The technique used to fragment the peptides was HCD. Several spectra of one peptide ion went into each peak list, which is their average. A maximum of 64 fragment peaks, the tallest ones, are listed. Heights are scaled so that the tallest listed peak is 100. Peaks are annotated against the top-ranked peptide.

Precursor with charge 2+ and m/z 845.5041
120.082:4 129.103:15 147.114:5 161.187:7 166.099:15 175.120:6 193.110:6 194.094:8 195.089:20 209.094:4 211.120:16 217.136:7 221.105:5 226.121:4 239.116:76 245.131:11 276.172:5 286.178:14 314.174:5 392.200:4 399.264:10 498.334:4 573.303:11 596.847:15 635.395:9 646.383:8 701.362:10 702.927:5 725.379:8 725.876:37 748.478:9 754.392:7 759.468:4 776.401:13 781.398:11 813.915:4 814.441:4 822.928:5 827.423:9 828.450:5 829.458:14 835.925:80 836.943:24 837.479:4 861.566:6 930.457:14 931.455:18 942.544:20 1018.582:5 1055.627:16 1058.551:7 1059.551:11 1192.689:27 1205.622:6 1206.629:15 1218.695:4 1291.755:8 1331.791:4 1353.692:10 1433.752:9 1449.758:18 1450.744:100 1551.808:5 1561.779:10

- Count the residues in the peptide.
  Residue count: 15.

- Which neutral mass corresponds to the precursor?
  1688.994 Da, the result of (m/z minus 1.00728) times 2.

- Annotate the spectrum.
  175.120: y1 | 276.172: y2 | 286.178: b3 | 399.264: b4 | 498.334: b5 | 573.303: y5 | 596.847: y10(2+) | 635.395: b6 | 646.383: y11(2+) | 701.362: y6 | 702.927: y12(2+) | 748.478: b7 | 759.468: y13(2+) | 829.458: y7 | 861.566: b8 | 942.544: y8 | 1055.627: y9 | 1192.689: y10 | 1291.755: y11

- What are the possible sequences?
  TALLVHLLKQPEATR, confident, 99%

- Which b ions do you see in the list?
  b3, b4, b5, b6, b7 and b8.

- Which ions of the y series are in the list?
  y1, y2, y5, y6, y7, y8, y9, y10, y11, y12 and y13.